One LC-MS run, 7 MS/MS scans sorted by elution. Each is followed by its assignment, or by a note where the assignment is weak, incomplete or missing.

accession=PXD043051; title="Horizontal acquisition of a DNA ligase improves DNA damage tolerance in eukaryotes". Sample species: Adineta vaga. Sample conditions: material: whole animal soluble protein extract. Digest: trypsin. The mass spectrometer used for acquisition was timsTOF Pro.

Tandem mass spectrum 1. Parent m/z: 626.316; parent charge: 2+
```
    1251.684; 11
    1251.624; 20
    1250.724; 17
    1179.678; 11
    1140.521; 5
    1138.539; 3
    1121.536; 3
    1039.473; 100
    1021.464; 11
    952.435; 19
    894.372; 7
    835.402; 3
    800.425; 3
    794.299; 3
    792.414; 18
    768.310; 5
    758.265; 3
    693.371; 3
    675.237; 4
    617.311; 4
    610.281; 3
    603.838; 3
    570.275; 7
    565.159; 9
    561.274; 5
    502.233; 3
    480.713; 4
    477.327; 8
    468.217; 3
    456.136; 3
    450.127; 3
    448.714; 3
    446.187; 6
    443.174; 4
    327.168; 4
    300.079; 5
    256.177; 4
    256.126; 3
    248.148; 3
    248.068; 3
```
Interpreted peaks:
1039.473 y9
1251.624 precursor
952.435 y8
792.414 y7
1021.464 y9-H2O
446.187 internal SDDK
617.311 precursor-H2O²⁺
468.217 y8-NH3²⁺
248.068 internal SC[Carbamidomethyl]
1138.539 y10
1121.536 y10-NH3
450.127 internal SC[Carbamidomethyl]SD
Hits:
- IVSC[Carbamidomethyl]SDDKTVK - 75%
- LVSC[Carbamidomethyl]SDDKTVK - 5%
These differ only by I and L, which have the same mass.

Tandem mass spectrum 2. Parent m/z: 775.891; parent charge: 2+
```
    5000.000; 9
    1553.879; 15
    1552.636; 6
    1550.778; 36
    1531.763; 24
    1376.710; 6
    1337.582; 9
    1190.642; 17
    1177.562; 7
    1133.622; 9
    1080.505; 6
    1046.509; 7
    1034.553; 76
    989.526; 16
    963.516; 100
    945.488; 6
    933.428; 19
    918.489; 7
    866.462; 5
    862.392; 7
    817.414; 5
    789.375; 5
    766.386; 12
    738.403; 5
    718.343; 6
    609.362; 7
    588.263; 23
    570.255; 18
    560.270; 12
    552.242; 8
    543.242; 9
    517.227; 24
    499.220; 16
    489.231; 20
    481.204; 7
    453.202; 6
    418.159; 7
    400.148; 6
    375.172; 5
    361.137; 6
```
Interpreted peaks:
1034.553 y9
1550.778 precursor
517.227 b6
489.231 a6
1190.642 y11
499.220 b6-H2O
1133.622 y10
418.159 b5
718.343 internal PQDYTL
1376.710 y13
361.137 b4
400.148 b5-H2O
Hits:
- SSGEGVGPQDYTLIK - 90%
Backbone bonds with an ion: 4 of 14
Another precursor seems to contribute: TLC[Carbamidomethyl]MIAEQTDGQGK [z=2] - b3 375.172, y8 862.392, y9 933.428, y10 1046.509, y11 1177.562, y12 1337.582

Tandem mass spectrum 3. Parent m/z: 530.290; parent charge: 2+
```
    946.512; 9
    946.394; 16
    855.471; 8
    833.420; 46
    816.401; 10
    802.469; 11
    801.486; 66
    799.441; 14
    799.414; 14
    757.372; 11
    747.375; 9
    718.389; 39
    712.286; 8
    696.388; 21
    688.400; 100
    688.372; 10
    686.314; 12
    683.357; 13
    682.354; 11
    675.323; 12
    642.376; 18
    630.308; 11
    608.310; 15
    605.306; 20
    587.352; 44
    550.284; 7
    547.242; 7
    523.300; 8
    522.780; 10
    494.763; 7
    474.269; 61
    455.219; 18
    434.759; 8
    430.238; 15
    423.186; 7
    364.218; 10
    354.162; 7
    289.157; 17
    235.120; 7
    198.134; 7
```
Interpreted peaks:
688.400 y6
801.486 y7
474.269 y4
587.352 y5
455.219 b4-H2O
354.162 b3-H2O
Hits:
- EELTLEGIR - 90%
Backbone bonds with an ion: 4 of 8

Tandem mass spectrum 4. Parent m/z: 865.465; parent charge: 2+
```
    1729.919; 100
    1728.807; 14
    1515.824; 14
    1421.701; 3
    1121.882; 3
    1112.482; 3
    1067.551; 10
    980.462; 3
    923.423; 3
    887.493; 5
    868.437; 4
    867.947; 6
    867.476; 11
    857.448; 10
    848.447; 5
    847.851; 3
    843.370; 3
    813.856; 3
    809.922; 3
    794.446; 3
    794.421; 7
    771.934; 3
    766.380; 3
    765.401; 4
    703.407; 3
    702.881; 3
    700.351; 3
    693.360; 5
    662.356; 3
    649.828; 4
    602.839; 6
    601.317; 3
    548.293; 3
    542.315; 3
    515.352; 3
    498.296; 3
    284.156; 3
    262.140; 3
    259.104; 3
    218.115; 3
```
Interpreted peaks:
1729.919 precursor
887.493 y7
649.828 y11-NH3²⁺
765.401 y13²⁺
262.140 y2
980.462 b9
284.156 b3-H2O
Hits:
- LSTIQNADHIYVLDK - 60%

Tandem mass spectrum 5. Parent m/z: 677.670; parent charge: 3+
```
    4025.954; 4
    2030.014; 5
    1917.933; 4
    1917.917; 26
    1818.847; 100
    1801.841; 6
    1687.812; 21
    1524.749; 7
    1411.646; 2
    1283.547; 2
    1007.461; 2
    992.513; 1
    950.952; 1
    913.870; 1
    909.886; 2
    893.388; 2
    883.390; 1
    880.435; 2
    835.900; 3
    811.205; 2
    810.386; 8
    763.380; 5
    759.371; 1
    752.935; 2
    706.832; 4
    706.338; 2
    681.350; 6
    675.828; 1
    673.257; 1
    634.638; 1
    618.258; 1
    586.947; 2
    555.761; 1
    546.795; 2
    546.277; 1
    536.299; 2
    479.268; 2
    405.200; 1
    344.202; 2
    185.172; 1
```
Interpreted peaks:
1818.847 y14
1917.917 y15
1687.812 y13
810.386 y6
1524.749 y12
1801.841 y14-NH3
681.350 y5
835.900 y13-NH3²⁺
1283.547 y10
344.202 b3
706.338 y11²⁺
1411.646 y11
992.513 b8
405.200 y3
675.828 b11²⁺
950.952 y15-NH3²⁺
Hits:
- IVMYLKEDQTEYLEEK - 95%
Backbone bonds with an ion: 10 of 15

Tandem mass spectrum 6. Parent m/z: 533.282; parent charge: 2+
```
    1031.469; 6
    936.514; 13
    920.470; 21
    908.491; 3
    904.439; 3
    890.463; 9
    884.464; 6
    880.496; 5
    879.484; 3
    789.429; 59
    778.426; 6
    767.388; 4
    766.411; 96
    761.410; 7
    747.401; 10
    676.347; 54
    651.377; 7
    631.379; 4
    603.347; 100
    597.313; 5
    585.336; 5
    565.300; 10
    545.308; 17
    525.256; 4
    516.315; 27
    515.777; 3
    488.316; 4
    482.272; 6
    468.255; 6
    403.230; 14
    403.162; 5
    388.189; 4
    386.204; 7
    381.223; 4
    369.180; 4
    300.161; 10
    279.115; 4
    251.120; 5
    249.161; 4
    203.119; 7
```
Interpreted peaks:
603.347 y5
766.411 y6
516.315 y4
403.230 y3
936.514 y8
386.204 y3-NH3
585.336 y5-H2O
Hits:
- EGLYSILDR - 99%
Backbone bonds with an ion: 5 of 8

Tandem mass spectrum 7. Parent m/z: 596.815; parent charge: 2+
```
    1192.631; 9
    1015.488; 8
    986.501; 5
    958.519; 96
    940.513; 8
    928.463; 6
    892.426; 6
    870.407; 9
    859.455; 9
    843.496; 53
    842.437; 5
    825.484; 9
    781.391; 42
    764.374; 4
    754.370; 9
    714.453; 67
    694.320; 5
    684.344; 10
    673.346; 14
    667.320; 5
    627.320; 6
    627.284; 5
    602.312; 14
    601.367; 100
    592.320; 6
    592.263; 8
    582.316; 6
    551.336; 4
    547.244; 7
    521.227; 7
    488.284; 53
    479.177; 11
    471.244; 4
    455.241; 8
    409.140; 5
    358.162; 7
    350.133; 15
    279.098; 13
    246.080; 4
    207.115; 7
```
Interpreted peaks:
601.367 y5
958.519 y8
714.453 y6
843.496 y7
488.284 y4
350.133 b3
279.098 internal YD
479.177 b4
825.484 y7-H2O
592.263 b5
940.513 y8-H2O
521.227 internal YDEL
207.115 a2
358.162 internal DEL
471.244 internal DELI
Hits:
- AYDELIELAR - 95%
Backbone bonds with an ion: 5 of 9
Another precursor seems to contribute: HFAVFAVSFPGHDSLR [z=3] - b4 455.241, b5 602.312, y5 627.320, b6 673.346, y6 684.344, y7 781.391, y8 928.463